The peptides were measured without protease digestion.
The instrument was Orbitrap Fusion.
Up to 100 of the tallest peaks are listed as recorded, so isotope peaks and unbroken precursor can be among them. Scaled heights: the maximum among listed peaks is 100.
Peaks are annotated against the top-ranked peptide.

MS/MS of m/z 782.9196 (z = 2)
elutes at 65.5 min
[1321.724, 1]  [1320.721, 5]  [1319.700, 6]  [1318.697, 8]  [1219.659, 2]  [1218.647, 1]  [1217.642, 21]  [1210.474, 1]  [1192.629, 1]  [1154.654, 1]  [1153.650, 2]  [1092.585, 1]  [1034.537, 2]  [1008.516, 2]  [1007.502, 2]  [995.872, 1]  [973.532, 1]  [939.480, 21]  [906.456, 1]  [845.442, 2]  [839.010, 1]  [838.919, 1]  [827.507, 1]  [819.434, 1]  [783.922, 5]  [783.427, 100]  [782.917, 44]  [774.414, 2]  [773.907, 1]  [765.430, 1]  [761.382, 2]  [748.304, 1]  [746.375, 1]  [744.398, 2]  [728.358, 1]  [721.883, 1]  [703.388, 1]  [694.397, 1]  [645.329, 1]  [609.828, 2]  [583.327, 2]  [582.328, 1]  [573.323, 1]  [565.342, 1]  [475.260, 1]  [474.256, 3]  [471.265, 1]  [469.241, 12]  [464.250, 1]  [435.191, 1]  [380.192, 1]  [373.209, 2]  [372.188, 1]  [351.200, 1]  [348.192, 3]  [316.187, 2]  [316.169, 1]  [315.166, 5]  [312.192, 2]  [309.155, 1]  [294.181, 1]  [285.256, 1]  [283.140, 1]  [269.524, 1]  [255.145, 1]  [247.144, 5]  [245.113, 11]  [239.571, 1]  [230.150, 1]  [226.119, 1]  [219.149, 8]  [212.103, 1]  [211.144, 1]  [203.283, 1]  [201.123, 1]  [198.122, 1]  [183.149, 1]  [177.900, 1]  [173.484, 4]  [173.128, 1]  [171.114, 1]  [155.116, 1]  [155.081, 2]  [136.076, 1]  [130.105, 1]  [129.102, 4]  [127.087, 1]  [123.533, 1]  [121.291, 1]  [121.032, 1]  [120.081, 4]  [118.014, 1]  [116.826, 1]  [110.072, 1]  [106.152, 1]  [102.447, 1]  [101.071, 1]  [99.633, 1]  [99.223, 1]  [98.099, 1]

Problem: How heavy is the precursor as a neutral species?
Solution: 1563.825 Da, where the mass equals 2 times (m/z − 1.00728).

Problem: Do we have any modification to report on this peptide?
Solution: Yes. On the peptide: oxidation on M8.

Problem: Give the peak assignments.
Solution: y2+ +PE at 245.113; y3+ +K at 373.209; y4+ +T at 474.256; y5+ +V at 573.323; y7+ +M(+15.99)V at 819.434; y8+ +S at 906.456; y9+ +T at 1007.502; y11+ +PL at 1217.642; y12+ +T at 1318.697; b2+ +FV at 247.144; b3+ +T at 348.192; b11+ at 1192.629; b12+ +K at 1320.721; y11-CH4SO+ at 1153.650; a2+ at 219.149; precursor-H2O++ at 773.907; precursor++ at 782.917; int(VT-CO) at 173.128; int(PL-CO) at 183.149; int(VT) at 201.123; int(PL) at 211.144; int(TK) at 230.150; int(TPL-H2O) at 294.181; int(TPL) at 312.192; int(TSM(+15.99)V) at 435.191; int(PLTSM(+15.99)V) at 645.329; imm(F) at 120.081; y4+ M+1 at 475.260; y11-CH4SO+ M+1 at 1154.654; y11+ M+1 at 1218.647; y12+ M+1 at 1319.700; b12+ M+1 at 1321.724

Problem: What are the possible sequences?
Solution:
1. FVTPLTSM(+15.99)VVTKPE: very strong, 99%

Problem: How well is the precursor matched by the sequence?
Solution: Computed m/z 782.9182, giving +1.8 ppm error.